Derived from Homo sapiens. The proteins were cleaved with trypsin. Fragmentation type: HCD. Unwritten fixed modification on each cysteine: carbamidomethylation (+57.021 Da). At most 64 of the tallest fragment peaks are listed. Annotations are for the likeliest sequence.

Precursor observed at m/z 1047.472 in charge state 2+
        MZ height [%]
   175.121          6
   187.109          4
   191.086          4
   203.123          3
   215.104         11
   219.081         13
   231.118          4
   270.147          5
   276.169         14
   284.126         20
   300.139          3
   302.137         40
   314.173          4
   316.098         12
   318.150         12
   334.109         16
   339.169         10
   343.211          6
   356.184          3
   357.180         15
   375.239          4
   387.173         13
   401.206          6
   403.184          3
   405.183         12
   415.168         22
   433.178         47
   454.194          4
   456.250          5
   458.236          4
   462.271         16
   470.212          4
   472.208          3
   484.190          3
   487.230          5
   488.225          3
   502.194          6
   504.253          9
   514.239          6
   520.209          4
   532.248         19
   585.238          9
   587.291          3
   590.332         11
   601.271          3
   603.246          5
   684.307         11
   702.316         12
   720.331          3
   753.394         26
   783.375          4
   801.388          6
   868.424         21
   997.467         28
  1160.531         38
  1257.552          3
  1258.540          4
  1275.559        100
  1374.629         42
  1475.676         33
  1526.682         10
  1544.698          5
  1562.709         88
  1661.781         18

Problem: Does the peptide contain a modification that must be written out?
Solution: No modifications to list.

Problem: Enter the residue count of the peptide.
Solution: The peptide has 18 residues.

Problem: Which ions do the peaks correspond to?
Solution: [(175.121, "y1"), (276.169, "y2"), (375.239, "y3"), (462.271, "y4"), (590.332, "y5"), (753.394, "y6"), (868.424, "y7"), (997.467, "y8"), (1160.531, "y9"), (1275.559, "y10"), (1374.629, "y11"), (1475.676, "y12"), (1562.709, "y13"), (1661.781, "y14"), (215.104, "b2"), (302.137, "b3"), (433.178, "b4"), (532.248, "b5"), (720.331, "b7"), (1257.552, "y10-18"), (1258.540, "y10-17"), (1544.698, "y13-18"), (284.126, "b3-18"), (415.168, "b4-18"), (514.239, "b5-18"), (601.271, "b6-18"), (702.316, "b7-18"), (801.388, "b8-18"), (187.109, "a2"), (405.183, "a4"), (504.253, "a5"), (191.086, "SM-28 internal"), (203.123, "MV-28 internal"), (219.081, "SM internal"), (231.118, "MV internal"), (300.139, "SMV-18 internal"), (316.098, "DSM-18 internal"), (318.150, "SMV internal"), (334.109, "DSM internal"), (403.184, "STVD internal")]

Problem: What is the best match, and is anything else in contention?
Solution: VDSMVSTVDYEDYQSVTR
Match confidence: 0.99